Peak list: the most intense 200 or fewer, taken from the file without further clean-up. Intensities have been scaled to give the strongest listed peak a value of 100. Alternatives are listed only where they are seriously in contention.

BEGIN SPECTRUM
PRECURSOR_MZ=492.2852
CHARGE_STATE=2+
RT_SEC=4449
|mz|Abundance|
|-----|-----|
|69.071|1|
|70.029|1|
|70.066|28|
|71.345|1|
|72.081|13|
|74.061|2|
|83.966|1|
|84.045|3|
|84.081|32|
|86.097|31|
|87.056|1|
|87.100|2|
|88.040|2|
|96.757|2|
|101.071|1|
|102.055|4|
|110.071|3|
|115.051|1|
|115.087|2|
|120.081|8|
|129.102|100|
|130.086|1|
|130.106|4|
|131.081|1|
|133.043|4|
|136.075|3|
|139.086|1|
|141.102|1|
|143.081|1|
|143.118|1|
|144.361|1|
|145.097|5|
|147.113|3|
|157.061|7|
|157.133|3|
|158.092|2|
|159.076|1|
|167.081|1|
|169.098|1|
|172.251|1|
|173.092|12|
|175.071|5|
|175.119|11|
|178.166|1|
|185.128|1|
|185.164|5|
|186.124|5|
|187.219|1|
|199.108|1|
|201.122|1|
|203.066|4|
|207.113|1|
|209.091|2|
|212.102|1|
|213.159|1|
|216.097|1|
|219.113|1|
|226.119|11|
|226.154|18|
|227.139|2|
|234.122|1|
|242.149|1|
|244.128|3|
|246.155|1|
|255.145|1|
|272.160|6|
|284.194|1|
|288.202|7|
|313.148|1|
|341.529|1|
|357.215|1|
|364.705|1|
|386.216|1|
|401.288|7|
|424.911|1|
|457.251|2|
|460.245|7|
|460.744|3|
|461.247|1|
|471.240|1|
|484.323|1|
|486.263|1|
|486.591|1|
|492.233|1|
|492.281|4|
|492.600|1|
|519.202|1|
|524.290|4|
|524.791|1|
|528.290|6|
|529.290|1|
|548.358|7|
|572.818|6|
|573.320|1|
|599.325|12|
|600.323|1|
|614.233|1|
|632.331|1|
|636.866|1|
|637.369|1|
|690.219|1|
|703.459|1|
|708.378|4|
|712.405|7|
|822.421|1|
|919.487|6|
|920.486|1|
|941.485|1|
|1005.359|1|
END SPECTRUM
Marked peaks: [(86.10, "L/I immonium"), (70.07, "P immonium"), (72.08, "V immonium"), (173.09, "b2"), (599.33, "y6"), (175.12, "y1"), (712.41, "b8"), (272.16, "b3"), (528.29, "y5"), (145.10, "a2"), (492.28, "parent^2"), (87.10, "L/I immonium 13C"), (158.09, "y1-NH3"), (74.06, "a1"), (457.25, "y4"), (87.06, "N immonium"), (255.15, "y2-NH3"), (529.29, "y5 13C"), (386.22, "y3"), (600.32, "y6 13C")]
Likeliest peptide: TAVLAAANPR
ID confidence: 99%
Next best: n/a
Modifications: none
Molecular formula: C42H74N14O13
Error: -0.1 ppm
Cleavages seen: 8 of 9
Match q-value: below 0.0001
Precursor neutral mass: 982.556 Da
Residues whose order the peaks leave open: T1-A2

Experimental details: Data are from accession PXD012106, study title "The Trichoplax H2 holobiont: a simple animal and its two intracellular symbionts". The biological material was derived from Trichoplax sp. H2. The sample: material: whole animals. The protein sample was treated with trypsin for digestion. For these measurements the instrument was Q Exactive and fragmentation was done by HCD.